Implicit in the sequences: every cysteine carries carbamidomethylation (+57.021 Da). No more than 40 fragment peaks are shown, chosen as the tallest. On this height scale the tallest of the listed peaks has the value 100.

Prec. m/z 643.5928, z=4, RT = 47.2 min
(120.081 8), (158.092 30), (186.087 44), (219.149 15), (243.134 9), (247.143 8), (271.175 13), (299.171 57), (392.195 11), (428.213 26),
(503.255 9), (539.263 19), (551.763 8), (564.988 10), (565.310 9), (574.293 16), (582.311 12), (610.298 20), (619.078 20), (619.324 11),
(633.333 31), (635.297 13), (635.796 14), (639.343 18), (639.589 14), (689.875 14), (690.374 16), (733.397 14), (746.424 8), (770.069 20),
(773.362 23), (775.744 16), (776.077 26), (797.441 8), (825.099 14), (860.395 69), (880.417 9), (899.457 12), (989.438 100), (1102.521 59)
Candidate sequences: {"VFQDKFDVTLLHTKPEVAAQER": "90%"}
Elemental formula: C116H183N31O35; Monoisotopic mass: 2570.3493 Da; Precursor error: -2.8 ppm; Protein: Advillin (AVIL, O75366); Order not shown by the fragments: V1-F2, Q3-D7, V8-T9, H12-K14, P15-V17, A19-R22
Assignments:
| m/z | ion |
|---|---|
| 503.26 | y4 |
| 574.29 | y5 |
| 899.46 | y8 |
| 633.33 | y11^2 |
| 689.88 | y12^2 |
| 746.42 | y13^2 |
| 775.74 | y20^3 |
| 247.14 | b2 |
| 880.42 | b7 |
| 690.37 | b18^3 |
| 158.09 | y1-17 |
| 219.15 | a2 |
| 639.34 | precursor-17^4 |
| 120.08 | imm. F |
| 639.59 | precursor-17^4 13C |
| 776.08 | y20^3 13C |

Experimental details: Material from Homo sapiens was analysed. Digested with trypsin. Spectra were acquired by HCD fragmentation.